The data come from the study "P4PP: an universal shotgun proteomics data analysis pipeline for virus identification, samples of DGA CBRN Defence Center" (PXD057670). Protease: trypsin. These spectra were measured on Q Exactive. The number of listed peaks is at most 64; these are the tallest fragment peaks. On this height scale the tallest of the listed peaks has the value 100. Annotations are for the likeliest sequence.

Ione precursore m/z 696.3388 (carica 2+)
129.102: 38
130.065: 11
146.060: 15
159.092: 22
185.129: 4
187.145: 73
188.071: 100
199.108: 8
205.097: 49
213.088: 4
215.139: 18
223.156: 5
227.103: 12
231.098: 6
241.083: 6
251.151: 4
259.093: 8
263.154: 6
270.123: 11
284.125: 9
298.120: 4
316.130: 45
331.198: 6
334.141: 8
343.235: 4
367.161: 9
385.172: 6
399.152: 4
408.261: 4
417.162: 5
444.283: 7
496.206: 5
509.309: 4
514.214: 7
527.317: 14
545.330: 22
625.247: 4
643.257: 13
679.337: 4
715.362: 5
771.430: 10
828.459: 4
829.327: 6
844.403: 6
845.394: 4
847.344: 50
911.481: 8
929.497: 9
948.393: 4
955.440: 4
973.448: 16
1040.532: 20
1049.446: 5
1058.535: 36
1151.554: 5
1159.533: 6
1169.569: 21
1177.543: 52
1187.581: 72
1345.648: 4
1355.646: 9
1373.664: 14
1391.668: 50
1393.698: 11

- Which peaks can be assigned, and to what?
  205.097 (y1 +W); 334.141 (y2 +E); 847.344 (y7); 948.393 (y8 +T); 1049.446 (y9 +T); 1177.543 (y10 +K); 215.139 (b2 +TI); 343.235 (b3 +K); 444.283 (b4 +T); 545.330 (b5 +T); 771.430 (b7 +PE); 929.497 (b9 +GT); 1058.535 (b10 +E); 1187.581 (b11 +E); 316.130 (y2-H2O); 1159.533 (y10-H2O); 527.317 (b5-H2O); 911.481 (b9-H2O); 1040.532 (b10-H2O); 1169.569 (b11-H2O); 187.145 (a2); 1391.668 (prec); 199.108 (int(TP)); 213.088 (int(TE-H2O)); 227.103 (int(PE)); 231.098 (int(TE)); 241.083 (int(EE-H2O)); 259.093 (int(EE)); 284.125 (int(PEG)); 331.198 (int(KTT)); 385.172 (int(TPEG)); 417.162 (int(EGTE)); 514.214 (int(PEGTE)); 643.257 (int(PEGTEE)); 159.092 (immonium W)

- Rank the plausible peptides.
  TIKTTPEGTEEW
P(correct): 99%

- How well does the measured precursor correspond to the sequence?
  m/z (calc) = 696.3381; error = +1.0 ppm.

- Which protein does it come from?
  Structural polyprotein (P03316, Sindbis virus), residues 253 to 264 (not unique: other genes encoding it, 194).

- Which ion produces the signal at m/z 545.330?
  m/z 545.330 represents b5, namely the first 5 residues (TIKTT), charge 1+.